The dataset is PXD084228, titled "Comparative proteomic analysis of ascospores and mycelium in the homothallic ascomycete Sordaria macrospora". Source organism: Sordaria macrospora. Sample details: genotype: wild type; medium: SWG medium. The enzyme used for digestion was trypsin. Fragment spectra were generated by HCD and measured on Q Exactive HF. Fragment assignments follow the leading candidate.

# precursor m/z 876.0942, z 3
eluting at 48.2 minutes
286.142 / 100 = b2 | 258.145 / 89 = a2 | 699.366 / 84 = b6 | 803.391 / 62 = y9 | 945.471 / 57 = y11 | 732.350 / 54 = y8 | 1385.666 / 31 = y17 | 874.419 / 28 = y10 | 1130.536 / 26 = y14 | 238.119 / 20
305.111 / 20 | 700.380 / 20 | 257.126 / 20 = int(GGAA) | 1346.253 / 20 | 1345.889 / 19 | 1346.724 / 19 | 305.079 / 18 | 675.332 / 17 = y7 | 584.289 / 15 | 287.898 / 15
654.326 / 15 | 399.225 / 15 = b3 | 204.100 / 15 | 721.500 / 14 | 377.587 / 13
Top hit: (+57.02)-DLLSNVGSGGAAAAPSAGGAAAAGGAAAEEK
ID confidence: 20%
Next best: D(+57.02)LLSNVGSGGAAAAPSAGGAAAAGGAAAEEK (prob. 15%); something unlisted (prob. 65%)
These differ only in where the modification sits.